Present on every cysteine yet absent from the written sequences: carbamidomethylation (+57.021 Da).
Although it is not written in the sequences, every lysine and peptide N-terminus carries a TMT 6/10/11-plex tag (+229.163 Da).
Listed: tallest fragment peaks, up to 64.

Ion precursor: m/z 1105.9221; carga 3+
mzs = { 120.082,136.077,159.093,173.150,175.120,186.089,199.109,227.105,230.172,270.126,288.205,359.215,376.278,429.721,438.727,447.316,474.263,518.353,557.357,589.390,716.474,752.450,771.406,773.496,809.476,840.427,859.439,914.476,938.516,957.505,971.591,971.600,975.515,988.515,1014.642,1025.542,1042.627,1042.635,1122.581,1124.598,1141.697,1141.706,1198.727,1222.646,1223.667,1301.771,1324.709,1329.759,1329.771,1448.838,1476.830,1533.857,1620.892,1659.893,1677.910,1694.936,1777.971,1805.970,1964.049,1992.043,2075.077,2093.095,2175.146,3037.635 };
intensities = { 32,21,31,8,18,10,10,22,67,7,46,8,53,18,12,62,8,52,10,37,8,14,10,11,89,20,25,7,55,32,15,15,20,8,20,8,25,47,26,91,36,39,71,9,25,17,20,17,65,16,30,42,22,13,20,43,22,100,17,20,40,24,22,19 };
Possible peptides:
1. EKGPTAVGMFGSGQWTVWEGYAAAK | very strong
Modifications: only the fixed ones; Calculated monoisotopic mass: 3314.7367 Da; Precursor error: +2.4 ppm; Explained intensity: 70%; Bond coverage: 23 of 24; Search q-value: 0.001; Source protein: Periplasmic nitrate reductase (napA, P39185); Position in protein: 139-163; Organism: Cupriavidus necator; Neutral mass: 3314.744 Da; Order not shown by the fragments: P4-T5
Assignments: 376.28 [y1] | 447.32 [y2] | 518.35 [y3] | 589.39 [y4] | 752.45 [y5] | 809.48 [y6] | 938.52 [y7] | 1124.60 [y8] | 1223.67 [y9] | 1324.71 [y10] | 359.22 [b1] | 716.47 [b2] | 773.50 [b3] | 971.59 [b5] | 1042.63 [b6] | 1141.70 [b7] | 1198.73 [b8] | 1329.76 [b9] | 1476.83 [b10] | 1533.86 [b11] | 1620.89 [b12] | 1677.91 [b13] | 1805.97 [b14] | 1992.04 [b15] | 2093.10 [b16] | 1659.89 [b13-H2O] | 2075.08 [b16-H2O] | 2175.15 [b17-NH3] | 1014.64 [a6] | 1301.77 [a9] | 1448.84 [a10] | 1777.97 [a14] | 1964.05 [a15] | 186.09 [GQ internal] | 199.11 [PT internal] | 120.08 [Imm-F] | 136.08 [Imm-Y] | 159.09 [Imm-W] | 230.17 [intact tag]

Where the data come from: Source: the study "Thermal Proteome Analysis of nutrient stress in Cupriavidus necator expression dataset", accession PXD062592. Sample organism: Cupriavidus necator H16. Experimental condition: strain: H16; material: cells. Proteins were proteolysed with trypsin. The instrument was Q Exactive. Processing: isotope clusters collapsed and converted to charge 1; other peaks left as measured.